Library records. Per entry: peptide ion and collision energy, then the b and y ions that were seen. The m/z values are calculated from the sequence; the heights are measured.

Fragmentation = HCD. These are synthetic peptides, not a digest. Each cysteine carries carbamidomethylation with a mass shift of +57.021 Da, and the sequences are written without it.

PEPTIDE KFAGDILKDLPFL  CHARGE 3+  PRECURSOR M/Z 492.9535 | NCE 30
mass 132.102 | height 78 | ann y1
mass 276.171 | height 4 | ann b2
mass 279.170 | height 13 | ann y2
mass 347.208 | height 3 | ann b3
mass 376.223 | height 7 | ann y3
mass 404.229 | height 1 | ann b4
mass 423.260 | height 1 | ann y7++
mass 437.263 | height 1 | ann b8++
mass 494.777 | height 16 | ann b9++
mass 519.256 | height 10 | ann b5
mass 537.316 | height 15 | ann y9++
mass 551.319 | height 100 | ann b10++
mass 599.845 | height 15 | ann b11++
mass 601.345 | height 7 | ann y11++
mass 604.334 | height 2 | ann y5
mass 632.340 | height 12 | ann b6
mass 673.379 | height 20 | ann b12++
mass 732.429 | height 3 | ann y6
mass 745.424 | height 14 | ann b7
mass 845.513 | height 1 | ann y7
mass 873.519 | height 4 | ann b8
mass 988.546 | height 3 | ann b9
mass 1073.624 | height 1 | ann y9
mass 1101.630 | height 3 | ann b10

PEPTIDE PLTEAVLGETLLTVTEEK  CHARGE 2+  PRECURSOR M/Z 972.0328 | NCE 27
mass 147.113 | height 3 | ann y1
mass 211.144 | height 19 | ann b2
mass 276.155 | height 6 | ann y2
mass 312.192 | height 24 | ann b3
mass 405.198 | height 10 | ann y3
mass 441.234 | height 26 | ann b4
mass 506.246 | height 27 | ann y4
mass 512.271 | height 63 | ann b5
mass 605.314 | height 11 | ann y5
mass 611.340 | height 75 | ann b6
mass 706.362 | height 23 | ann y6
mass 724.424 | height 38 | ann b7
mass 781.445 | height 7 | ann b8
mass 819.446 | height 18 | ann y7
mass 866.964 | height 2 | ann y16++
mass 910.488 | height 10 | ann b9
mass 932.530 | height 11 | ann y8
mass 1011.536 | height 4 | ann b10
mass 1033.578 | height 20 | ann y9
mass 1124.620 | height 3 | ann b11
mass 1162.620 | height 16 | ann y10
mass 1219.642 | height 100 | ann y11
mass 1237.704 | height 5 | ann b12
mass 1332.726 | height 73 | ann y12
mass 1431.794 | height 24 | ann y13
mass 1502.831 | height 10 | ann y14
mass 1631.874 | height 5 | ann y15
mass 1732.922 | height 7 | ann y16

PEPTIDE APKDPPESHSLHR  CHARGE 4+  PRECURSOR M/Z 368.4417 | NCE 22
mass 169.097 | height 2 | ann b2
mass 175.119 | height 6 | ann y1
mass 206.613 | height 18 | ann b4++
mass 246.133 | height 4 | ann y6+++
mass 255.140 | height 6 | ann b5++
mass 256.651 | height 2 | ann y4++
mass 297.192 | height 2 | ann b3
mass 303.666 | height 5 | ann b6++
mass 312.178 | height 5 | ann y2
mass 321.498 | height 7 | ann y8+++
mass 325.180 | height 8 | ann y5++
mass 353.849 | height 44 | ann y9+++
mass 368.187 | height 5 | ann b7++
mass 368.696 | height 62 | ann y6++
mass 412.219 | height 41 | ann b4
mass 425.262 | height 4 | ann y3
mass 433.217 | height 31 | ann y7++
mass 434.890 | height 11 | ann y11+++
mass 467.241 | height 100 | ann y12+++
mass 481.744 | height 72 | ann y8++
mass 509.272 | height 17 | ann b5
mass 512.294 | height 12 | ann y4
mass 530.270 | height 72 | ann y9++
mass 587.784 | height 12 | ann y10++
mass 649.353 | height 1 | ann y5
mass 651.831 | height 4 | ann y11++
mass 736.385 | height 2 | ann y6

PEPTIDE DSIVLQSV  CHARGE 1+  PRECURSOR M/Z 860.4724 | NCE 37
mass 118.086 | height 10 | ann y1
mass 203.066 | height 20 | ann b2
mass 205.118 | height 5 | ann y2
mass 316.150 | height 100 | ann b3
mass 333.177 | height 3 | ann y3
mass 415.219 | height 30 | ann b4
mass 528.303 | height 2 | ann b5

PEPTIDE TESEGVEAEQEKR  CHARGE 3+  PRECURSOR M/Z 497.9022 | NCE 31
mass 152.111 | height 1 | ann y2++
mass 175.119 | height 7 | ann y1
mass 231.098 | height 47 | ann b2
mass 280.661 | height 1 | ann y4++
mass 303.214 | height 12 | ann y2
mass 318.130 | height 4 | ann b3
mass 345.182 | height 13 | ann y5++
mass 380.701 | height 7 | ann y6++
mass 432.257 | height 5 | ann y3
mass 445.222 | height 13 | ann y7++
mass 494.757 | height 7 | ann y8++
mass 523.267 | height 47 | ann y9++
mass 560.315 | height 11 | ann y4
mass 587.789 | height 14 | ann y10++
mass 631.305 | height 100 | ann y11++
mass 689.358 | height 14 | ann y5
mass 695.826 | height 11 | ann y12++
mass 732.305 | height 1 | ann b7
mass 760.395 | height 22 | ann y6
mass 889.437 | height 30 | ann y7
mass 988.506 | height 2 | ann y8
mass 1045.527 | height 11 | ann y9

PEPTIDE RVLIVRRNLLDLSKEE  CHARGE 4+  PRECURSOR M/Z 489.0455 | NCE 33
mass 148.060 | height 45 | ann y1
mass 256.177 | height 1 | ann b2
mass 277.103 | height 4 | ann y2
mass 298.543 | height 2 | ann b7+++
mass 303.161 | height 1 | ann y5++
mass 336.558 | height 4 | ann b8+++
mass 360.674 | height 1 | ann y6++
mass 369.261 | height 5 | ann b3
mass 374.252 | height 2 | ann b9+++
mass 405.198 | height 4 | ann y3
mass 411.947 | height 3 | ann b10+++
mass 447.311 | height 2 | ann b7++
mass 450.289 | height 100 | ann b11+++
mass 458.256 | height 3 | ann y11+++
mass 482.345 | height 2 | ann b4
mass 487.984 | height 14 | ann b12+++
mass 492.230 | height 4 | ann y4
mass 504.333 | height 1 | ann b8++
mass 516.995 | height 39 | ann b13+++
mass 559.693 | height 72 | ann b14+++
mass 560.875 | height 1 | ann b9++
mass 566.668 | height 1 | ann y14+++
mass 599.691 | height 1 | ann y15+++
mass 602.707 | height 14 | ann b15+++
mass 605.314 | height 3 | ann y5
mass 617.417 | height 1 | ann b10++
mass 674.930 | height 4 | ann b11++
mass 720.341 | height 3 | ann y6
mass 731.472 | height 1 | ann b12++
mass 774.988 | height 1 | ann b13++

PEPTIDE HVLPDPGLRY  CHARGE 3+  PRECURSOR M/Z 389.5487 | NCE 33
mass 182.081 | height 13 | ann y1
mass 237.135 | height 54 | ann b2
mass 303.174 | height 24 | ann y5++
mass 338.182 | height 5 | ann y2
mass 350.219 | height 100 | ann b3
mass 451.266 | height 16 | ann y3
mass 508.288 | height 75 | ann y4
mass 562.298 | height 13 | ann b5
mass 605.341 | height 71 | ann y5

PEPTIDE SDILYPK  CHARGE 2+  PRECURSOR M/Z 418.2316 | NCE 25
mass 147.113 | height 9 | ann y1
mass 203.066 | height 61 | ann b2
mass 244.166 | height 100 | ann y2
mass 260.660 | height 1 | ann y4++
mass 316.150 | height 32 | ann b3
mass 317.202 | height 27 | ann y5++
mass 374.716 | height 1 | ann y6++
mass 407.229 | height 60 | ann y3
mass 429.234 | height 7 | ann b4
mass 520.313 | height 73 | ann y4
mass 592.298 | height 1 | ann b5
mass 633.397 | height 75 | ann y5
mass 689.350 | height 1 | ann b6
mass 748.424 | height 15 | ann y6

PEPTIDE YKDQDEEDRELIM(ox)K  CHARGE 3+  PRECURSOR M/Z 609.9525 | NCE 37
mass 147.113 | height 72 | ann y1
mass 292.166 | height 50 | ann b2
mass 294.148 | height 100 | ann y2
mass 403.234 | height 8 | ann y6++
mass 407.193 | height 19 | ann b3
mass 407.232 | height 12 | ann y3
mass 460.747 | height 13 | ann y7++
mass 520.316 | height 7 | ann y4
mass 525.268 | height 7 | ann y8++
mass 535.251 | height 3 | ann b4
mass 589.790 | height 16 | ann y9++
mass 647.303 | height 13 | ann y10++
mass 649.359 | height 3 | ann y5
mass 650.278 | height 9 | ann b5
mass 654.771 | height 33 | ann b10++
mass 711.313 | height 59 | ann b11++
mass 711.332 | height 59 | ann y11++
mass 767.855 | height 11 | ann b12++
mass 768.846 | height 76 | ann y12++
mass 779.321 | height 2 | ann b6
mass 805.460 | height 9 | ann y6
mass 832.893 | height 16 | ann y13++
mass 841.372 | height 2 | ann b13++
mass 908.363 | height 2 | ann b7
mass 920.487 | height 6 | ann y7
mass 1023.390 | height 3 | ann b8
mass 1049.530 | height 6 | ann y8
mass 1178.572 | height 4 | ann y9
mass 1293.599 | height 11 | ann y10
mass 1308.534 | height 3 | ann b10
mass 1421.618 | height 4 | ann b11